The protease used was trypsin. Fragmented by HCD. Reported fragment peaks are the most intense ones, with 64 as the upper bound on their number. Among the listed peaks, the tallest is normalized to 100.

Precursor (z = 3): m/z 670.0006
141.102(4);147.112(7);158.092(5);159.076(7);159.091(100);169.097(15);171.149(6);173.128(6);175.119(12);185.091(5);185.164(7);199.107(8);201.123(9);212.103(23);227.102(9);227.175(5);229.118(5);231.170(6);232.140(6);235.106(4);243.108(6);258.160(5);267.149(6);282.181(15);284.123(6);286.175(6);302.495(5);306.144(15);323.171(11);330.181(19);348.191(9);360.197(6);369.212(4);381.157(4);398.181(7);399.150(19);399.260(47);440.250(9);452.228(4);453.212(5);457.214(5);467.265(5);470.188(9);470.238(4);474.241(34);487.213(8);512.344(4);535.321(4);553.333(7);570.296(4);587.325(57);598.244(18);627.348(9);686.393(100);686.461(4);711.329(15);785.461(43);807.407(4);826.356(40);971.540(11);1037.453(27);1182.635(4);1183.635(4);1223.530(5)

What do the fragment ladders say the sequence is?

The precursor has m/z 670.0006 and charge 3+, which gives a neutral mass of 2006.980 Da.

The y ladder begins at 19.018 (water plus a proton) and is read from the C-terminus:
y1 175.119: +156.101 = R
y2 232.140: +57.021 = G
y3 360.197: +128.057 = Q
y4 474.241: +114.044 = N
y5 587.325: +113.084 = L/I
y6 686.393: +99.068 = V
y7 785.461: +99.068 = V
y8 971.540: +186.079 = W
y10 1182.635: +211.095 = maybe N + P; order not shown
Delta (MH+ - last y): 825.35 = an unread stretch

b-ion series, N-terminus onward, starting at 1.007 (a proton):
b2 227.102: +226.095 = maybe E + P; order not shown
b3 284.123: +57.021 = G
b4 399.150: +115.027 = D
b5 470.188: +71.038 = A
b6 598.244: +128.056 = Q
b7 711.329: +113.085 = L/I
b8 826.356: +115.027 = D
b10 1037.453: +211.097 = maybe N + P; order not shown
b11 1223.530: +186.077 = W

Combined: (226.095 Da)GDAQLD(211.097 Da)WVVLNQGR. These steps give only the mass of each gap. L is written for L/I.

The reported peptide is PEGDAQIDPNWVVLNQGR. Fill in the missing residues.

PE accounts for the 226.095 gap (calc. 226.095).
PN accounts for the 211.097 gap (calc. 211.096).
Its calculated mass is 2006.981 Da, and the precursor gives 2006.980.

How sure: secure, 99%
Peak identities:
159.091 → immonium W
686.393 → y(6)
587.325 → y(5)
785.461 → y(7)
826.356 → b(8)
474.241 → y(4)
1037.453 → b(10)
212.103 → int. PN
399.150 → b(4)
598.244 → b(6)
711.329 → b(7)
175.119 → y(1)
971.540 → y(8)
227.102 → b(2)
470.188 → b(5)
201.123 → int. ID-CO
199.107 → a(2)
398.181 → int. PNW
360.197 → y(3)
232.140 → y(2)
243.108 → int. NQ
284.123 → b(3)
457.214 → y(4)-NH3
1223.530 → b(11)
158.092 → y(1)-NH3
229.118 → int. ID
1183.635 → y(10) M+1
1182.635 → y(10)
570.296 → y(5)-NH3